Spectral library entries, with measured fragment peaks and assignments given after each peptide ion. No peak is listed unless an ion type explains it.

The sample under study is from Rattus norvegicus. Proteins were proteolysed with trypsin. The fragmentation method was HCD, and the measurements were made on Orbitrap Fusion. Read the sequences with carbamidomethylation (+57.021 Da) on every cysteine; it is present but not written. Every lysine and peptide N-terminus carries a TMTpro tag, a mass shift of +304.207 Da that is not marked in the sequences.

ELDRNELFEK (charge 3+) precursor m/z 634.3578
120.0807 31 imm(F)
305.2142 63 tag ion
406.2617 12 a1
409.7381 27 b4(2+)
434.2567 66 b1
451.3196 100 y1
458.2460 22 b5-17(2+)
466.7595 10 b5(2+)
531.2809 41 b6(2+)
547.3407 23 b2
580.3622 60 y2
587.8228 16 b7(2+)
620.3539 55 y7(2+)
661.3580 11 b8(2+)
662.3676 66 b3
725.8781 34 b9(2+)
727.4305 66 y3
734.4095 17 y9(2+)
801.4426 19 b4-17
840.5141 25 y4
915.4842 24 b5-17
1044.5276 32 b6-17
1061.5508 14 b6
Conf.: high

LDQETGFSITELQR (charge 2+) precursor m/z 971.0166
120.0807 33 imm(F)
158.0922 13 y1-17
175.1188 100 y1
242.1498 17 internal LQ
244.0928 12 internal DQ
286.1508 19 y2-17
303.1772 13 y2
305.2142 90 tag ion
390.3034 52 a1
416.2614 46 y3
418.2982 91 b1
533.3248 85 b2
545.3035 12 y4
646.3496 15 y5
661.3828 33 b3
759.4347 14 y6
762.4307 12 a4
790.4256 36 b4
846.4667 23 y7
962.0094 15 parent-18(2+)
1050.5573 25 y9
1095.5625 19 b7
1151.6030 46 y10
1164.5778 14 b8-18
1182.5964 15 b8
1391.6821 23 y12-17
1408.7040 85 y12
1523.7283 30 y13
Conf.: high

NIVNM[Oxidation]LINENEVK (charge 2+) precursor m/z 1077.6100
305.2143 30 tag ion
419.2572 47 b1
451.3196 100 y1
504.3460 23 a2
532.3410 28 b2
550.3878 25 y2
631.4092 36 b3
717.4578 11 a4
745.4520 20 b4
828.4888 23 b5-64
941.5738 14 b6-64
1005.5705 8 b6
1036.5573 19 y6
1045.6069 20 parent-64(2+)
1054.6602 9 b7-64
1149.6350 7 y7
1262.7318 8 y8
Conf.: high

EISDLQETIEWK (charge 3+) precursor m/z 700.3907
159.0920 9 imm(W)
187.1445 9 internal TI-28
197.1286 2 internal TI-18
201.1237 3 internal IS
203.0666 2 internal SD
213.0873 7 internal ET-18
215.1394 5 internal TI
229.1187 2 internal DL
231.0979 3 internal ET
240.0985 3 internal QE-18
242.1502 5 internal LQ
243.1344 2 internal IE
258.1089 6 internal QE
305.2149 7 tag ion
310.6903 3 y2-17(2+)
406.2629 2 a1
434.2578 24 b1
451.3207 46 y1
519.3469 2 a2
547.3422 16 b2
616.3643 3 b3-18
620.3733 2 y2-17
634.3743 8 b3
637.4006 27 y2
731.3912 4 b4-18
748.4327 4 y3-18
749.4009 100 b4
766.4428 15 y3
834.4910 3 a5
862.4849 26 b5
879.5251 4 y4
990.5450 10 b6
1119.5876 3 b7
1202.6252 4 b8-18
Conf.: high